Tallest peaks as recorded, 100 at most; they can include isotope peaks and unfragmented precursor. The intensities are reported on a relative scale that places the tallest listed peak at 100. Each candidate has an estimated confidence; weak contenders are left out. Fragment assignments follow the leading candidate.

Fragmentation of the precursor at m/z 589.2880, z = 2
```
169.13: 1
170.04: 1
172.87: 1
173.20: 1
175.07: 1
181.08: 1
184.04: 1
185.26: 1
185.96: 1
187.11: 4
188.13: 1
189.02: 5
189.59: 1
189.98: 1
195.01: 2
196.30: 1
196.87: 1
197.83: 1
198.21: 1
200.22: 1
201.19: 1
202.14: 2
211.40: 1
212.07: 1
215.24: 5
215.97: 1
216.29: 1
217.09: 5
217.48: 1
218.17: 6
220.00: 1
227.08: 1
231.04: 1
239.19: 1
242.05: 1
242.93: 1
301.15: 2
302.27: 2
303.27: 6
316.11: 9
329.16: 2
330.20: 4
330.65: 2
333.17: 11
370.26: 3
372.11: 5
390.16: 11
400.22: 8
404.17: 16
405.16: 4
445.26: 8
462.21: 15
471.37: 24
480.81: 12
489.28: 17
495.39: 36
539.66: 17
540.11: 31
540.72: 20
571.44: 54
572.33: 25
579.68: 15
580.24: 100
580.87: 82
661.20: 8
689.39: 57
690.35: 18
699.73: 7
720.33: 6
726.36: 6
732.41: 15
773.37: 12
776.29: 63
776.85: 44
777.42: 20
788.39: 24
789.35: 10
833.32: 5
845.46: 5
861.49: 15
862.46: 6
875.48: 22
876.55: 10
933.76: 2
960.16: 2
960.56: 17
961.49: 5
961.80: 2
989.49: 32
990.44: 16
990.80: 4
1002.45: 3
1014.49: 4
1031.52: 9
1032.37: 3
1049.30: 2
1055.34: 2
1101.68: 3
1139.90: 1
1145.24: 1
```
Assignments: 218.17 -> y(2) +AK, 333.17 -> y(3) +D, 462.21 -> y(4) +E, 689.39 -> y(6) +NL, 788.39 -> y(7) +V, 875.48 -> y(8) +S, 989.49 -> y(9) +N, 495.39 -> y(9)++, 189.02 -> b(2) +ST, 303.27 -> b(3) +N, 390.16 -> b(4) +S, 489.28 -> b(5) +V, 845.46 -> b(8) +NLE, 960.56 -> b(9) +D, 1031.52 -> b(10) +A, 316.11 -> y(3)-NH3, 445.26 -> y(4)-NH3, 372.11 -> b(4)-H2O, 1014.49 -> b(10)-NH3, 580.24 -> precursor-H2O++, 690.35 -> y(6) isotope, 789.35 -> y(7) isotope, 876.55 -> y(8) isotope, 961.49 -> b(9) isotope, 990.44 -> y(9) isotope, 1032.37 -> b(10) isotope
What it could be: {"STNSVNLEDAK": "99%"}
Formula: C47H80N14O21; Calculated monoisotopic mass: 1176.5622 Da; Matched intensity: 44%; Bonds covered: 8 of 10; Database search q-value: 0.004; Taxon: Saccharomyces cerevisiae; Precursor neutral mass: 1176.561 Da; Peptide ends: one end was not made by the enzyme; Order not shown by the fragments: S1-T2, N6-L7

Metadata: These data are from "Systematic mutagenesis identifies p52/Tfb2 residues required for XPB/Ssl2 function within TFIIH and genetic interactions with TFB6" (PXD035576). Sample organism: Saccharomyces cerevisiae. Protease used: trypsin. Mass spectrometer: Orbitrap Eclipse. MS2 resolution: low (0.5 m/z tolerance).